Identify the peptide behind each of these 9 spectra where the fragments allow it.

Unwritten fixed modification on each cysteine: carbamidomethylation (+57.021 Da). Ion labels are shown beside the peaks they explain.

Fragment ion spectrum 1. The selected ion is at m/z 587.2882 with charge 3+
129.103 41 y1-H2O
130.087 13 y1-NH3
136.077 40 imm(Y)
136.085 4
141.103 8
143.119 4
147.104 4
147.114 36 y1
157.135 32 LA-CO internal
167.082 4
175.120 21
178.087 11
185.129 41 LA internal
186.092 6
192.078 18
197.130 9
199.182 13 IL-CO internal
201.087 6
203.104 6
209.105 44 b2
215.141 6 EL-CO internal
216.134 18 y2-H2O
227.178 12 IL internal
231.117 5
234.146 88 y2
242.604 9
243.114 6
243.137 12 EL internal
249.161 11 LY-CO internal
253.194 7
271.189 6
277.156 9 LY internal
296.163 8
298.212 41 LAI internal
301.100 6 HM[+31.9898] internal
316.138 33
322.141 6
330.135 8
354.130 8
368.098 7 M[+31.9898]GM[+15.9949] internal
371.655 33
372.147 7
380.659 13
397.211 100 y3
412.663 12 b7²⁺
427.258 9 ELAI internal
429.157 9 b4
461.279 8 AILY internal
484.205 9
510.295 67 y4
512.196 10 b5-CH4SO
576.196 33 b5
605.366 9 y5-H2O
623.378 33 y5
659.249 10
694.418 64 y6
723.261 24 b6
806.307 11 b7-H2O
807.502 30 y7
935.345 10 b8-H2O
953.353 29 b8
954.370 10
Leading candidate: AHM[+31.9898]GM[+15.9949]FTELAILYSK [highly likely, 85%]
Chemical formula: C78H122N18O24S2 | Bond coverage: 12 of 14

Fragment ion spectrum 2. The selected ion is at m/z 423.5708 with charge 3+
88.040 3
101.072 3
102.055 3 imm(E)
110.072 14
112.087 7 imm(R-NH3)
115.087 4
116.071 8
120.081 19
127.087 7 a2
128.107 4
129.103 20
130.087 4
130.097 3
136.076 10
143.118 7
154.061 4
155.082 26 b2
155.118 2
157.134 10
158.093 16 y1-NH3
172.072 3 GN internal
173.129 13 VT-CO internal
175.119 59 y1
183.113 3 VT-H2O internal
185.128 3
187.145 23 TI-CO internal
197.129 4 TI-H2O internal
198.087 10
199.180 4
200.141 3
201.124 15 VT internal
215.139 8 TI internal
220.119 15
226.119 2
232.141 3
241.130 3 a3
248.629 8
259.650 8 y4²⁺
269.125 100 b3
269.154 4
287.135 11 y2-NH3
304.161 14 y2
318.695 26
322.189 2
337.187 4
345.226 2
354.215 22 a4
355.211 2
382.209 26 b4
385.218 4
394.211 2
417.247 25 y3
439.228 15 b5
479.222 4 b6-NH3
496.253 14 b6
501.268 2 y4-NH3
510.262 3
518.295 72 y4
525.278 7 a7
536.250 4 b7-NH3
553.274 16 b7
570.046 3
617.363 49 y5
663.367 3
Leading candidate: [+26.0157]-AGNLGGGVVTIER [highly likely, 90%]
Bond coverage: 11 of 12 | Source protein: Large ribosomal subunit protein eL22 (RPL22, P35268) | Residues: 53-65 | Protein's organism: Homo sapiens

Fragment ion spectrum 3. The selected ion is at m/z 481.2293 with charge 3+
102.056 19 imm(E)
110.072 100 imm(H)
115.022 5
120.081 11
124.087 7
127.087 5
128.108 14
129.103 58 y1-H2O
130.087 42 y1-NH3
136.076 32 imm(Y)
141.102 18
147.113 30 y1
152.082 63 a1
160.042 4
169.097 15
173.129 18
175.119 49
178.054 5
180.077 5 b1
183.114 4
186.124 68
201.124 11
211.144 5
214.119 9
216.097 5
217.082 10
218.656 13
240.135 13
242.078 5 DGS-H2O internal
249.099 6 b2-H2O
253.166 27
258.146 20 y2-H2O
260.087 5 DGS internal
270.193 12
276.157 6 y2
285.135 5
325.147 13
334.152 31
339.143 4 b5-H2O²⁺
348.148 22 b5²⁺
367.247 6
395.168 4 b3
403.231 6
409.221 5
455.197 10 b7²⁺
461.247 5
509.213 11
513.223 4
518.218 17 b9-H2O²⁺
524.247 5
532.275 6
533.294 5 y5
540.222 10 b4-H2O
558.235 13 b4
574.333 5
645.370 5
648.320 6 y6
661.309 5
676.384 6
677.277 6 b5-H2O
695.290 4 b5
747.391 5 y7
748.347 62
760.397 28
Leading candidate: [+42.0106]-HSQYHVDGSLEK [highly likely, 90%]
Chemical formula: C62H92N18O22 | Bond coverage: 8 of 11 | Source protein: Serine/threonine-protein phosphatase PGAM5, mitochondrial (PGAM5, Q96HS1) | Residues: 105-116 | Protein's organism: Homo sapiens

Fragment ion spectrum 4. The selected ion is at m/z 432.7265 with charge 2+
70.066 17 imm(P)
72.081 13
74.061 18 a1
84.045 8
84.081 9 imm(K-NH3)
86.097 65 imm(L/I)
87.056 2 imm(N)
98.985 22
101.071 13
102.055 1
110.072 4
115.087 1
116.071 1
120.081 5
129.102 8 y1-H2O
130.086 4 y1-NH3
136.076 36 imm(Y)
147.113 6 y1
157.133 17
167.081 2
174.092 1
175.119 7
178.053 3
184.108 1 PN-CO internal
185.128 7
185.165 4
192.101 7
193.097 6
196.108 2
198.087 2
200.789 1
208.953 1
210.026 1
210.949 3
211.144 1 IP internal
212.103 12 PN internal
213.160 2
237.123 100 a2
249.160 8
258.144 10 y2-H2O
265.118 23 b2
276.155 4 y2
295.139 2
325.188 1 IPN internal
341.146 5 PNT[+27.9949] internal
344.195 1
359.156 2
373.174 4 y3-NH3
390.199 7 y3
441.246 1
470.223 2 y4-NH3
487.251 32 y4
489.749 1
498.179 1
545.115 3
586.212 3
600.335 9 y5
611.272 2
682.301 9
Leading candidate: TYIPNT[+27.9949]K [highly likely, 90%]
Chemical formula: C39H61N9O13 | Bond coverage: 5 of 6 | Source protein: Calcium-binding and coiled-coil domain-containing protein 1 (CALCOCO1, Q9P1Z2) | Residues: 23-29 | Protein's organism: Homo sapiens

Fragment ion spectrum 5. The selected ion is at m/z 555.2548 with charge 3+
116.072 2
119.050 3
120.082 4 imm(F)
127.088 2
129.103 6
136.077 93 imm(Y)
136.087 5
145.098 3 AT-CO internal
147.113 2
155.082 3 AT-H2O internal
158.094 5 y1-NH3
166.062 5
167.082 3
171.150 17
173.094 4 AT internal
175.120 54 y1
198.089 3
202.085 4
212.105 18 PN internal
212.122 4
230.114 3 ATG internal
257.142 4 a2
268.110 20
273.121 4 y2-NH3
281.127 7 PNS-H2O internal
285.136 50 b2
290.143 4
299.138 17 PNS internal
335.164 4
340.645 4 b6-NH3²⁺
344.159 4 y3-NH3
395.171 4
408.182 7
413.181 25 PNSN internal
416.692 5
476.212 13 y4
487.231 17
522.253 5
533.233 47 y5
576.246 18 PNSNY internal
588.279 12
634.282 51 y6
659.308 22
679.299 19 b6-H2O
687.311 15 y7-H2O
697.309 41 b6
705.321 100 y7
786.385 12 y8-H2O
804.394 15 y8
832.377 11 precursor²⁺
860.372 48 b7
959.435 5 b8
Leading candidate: FHPNSNYVATGS[+27.9949]ADR [highly likely, 90%]
Chemical formula: C71H102N22O25 | Bond coverage: 8 of 14 | Source protein: Transcription initiation factor TFIID subunit 5 (TAF5, Q15542) | Residues: 635-649 | Protein's organism: Homo sapiens

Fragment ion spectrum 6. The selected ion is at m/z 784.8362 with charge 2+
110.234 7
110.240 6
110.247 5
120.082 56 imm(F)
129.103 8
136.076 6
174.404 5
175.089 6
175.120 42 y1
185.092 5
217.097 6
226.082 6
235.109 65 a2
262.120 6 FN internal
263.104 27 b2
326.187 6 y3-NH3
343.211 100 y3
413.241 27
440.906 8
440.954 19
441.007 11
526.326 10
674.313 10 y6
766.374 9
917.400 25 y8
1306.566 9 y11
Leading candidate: DFFNQNETS[+27.9949]DPAR [less likely, 30%] or DFFNQNET[+27.9949]SDPAR [less likely, 10%]
The site of the modification is ambiguous.

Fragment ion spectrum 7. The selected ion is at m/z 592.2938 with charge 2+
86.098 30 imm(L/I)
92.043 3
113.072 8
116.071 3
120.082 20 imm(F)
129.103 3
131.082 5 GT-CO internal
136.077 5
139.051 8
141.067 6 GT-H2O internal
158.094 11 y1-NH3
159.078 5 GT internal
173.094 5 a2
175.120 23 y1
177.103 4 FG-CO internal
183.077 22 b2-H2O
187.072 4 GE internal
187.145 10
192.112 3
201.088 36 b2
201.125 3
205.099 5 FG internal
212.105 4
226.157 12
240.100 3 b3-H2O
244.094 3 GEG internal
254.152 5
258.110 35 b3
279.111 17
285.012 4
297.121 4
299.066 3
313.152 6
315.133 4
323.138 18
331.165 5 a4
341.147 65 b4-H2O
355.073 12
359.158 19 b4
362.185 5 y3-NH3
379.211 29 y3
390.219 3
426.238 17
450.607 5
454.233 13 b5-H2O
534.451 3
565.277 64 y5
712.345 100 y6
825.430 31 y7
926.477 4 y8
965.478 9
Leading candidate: [+27.9949]-TAGTLFGEGFR [highly likely, 85%]
Chemical formula: C53H78N14O17 | Bond coverage: 7 of 10

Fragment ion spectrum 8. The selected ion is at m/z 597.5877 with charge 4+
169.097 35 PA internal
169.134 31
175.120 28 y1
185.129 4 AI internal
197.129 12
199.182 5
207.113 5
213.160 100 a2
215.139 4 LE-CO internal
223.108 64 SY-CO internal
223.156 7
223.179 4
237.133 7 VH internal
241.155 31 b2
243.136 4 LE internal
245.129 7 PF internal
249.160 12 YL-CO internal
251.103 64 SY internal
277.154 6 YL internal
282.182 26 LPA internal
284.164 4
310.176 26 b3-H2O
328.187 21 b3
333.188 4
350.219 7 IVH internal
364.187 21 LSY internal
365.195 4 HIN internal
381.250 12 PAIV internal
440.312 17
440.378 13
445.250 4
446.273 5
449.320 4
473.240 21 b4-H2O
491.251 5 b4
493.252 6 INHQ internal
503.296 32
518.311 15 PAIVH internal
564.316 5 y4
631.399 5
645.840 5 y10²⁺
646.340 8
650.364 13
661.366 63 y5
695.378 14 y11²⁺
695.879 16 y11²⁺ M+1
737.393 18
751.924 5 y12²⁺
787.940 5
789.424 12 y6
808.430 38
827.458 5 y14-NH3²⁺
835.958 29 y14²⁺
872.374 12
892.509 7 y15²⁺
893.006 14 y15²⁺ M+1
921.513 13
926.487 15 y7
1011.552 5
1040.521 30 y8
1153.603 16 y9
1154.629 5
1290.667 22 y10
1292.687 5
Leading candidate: [+26.0157]-TLSYLLPAIVHINHQPFLER [more likely than not, 75%]

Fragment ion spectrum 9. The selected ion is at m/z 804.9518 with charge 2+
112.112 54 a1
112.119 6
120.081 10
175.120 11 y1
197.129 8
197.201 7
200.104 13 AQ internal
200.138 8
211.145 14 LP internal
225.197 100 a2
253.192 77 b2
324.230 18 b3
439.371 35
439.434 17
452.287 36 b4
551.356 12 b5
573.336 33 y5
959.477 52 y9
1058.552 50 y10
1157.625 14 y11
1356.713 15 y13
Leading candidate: [+26.0157]-ILAQVVGDVDTSLPR [more likely than not, 80%]

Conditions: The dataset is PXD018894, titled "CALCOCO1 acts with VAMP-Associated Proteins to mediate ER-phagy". The specimen is from Homo sapiens. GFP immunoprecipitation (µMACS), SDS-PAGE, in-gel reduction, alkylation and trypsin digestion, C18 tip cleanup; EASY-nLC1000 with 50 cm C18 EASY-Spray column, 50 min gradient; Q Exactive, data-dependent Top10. Recorded for this sample: strain: Flp-In T-REx HEK293; material: cell lysate; genotype: stable expression of EGFP-CALCOCO1; treatment: bait: EGFP-CALCOCO1; extract: GFP immunoprecipitate. Proteolytic enzyme: trypsin. Instrument: Q Exactive; fragmentation: HCD.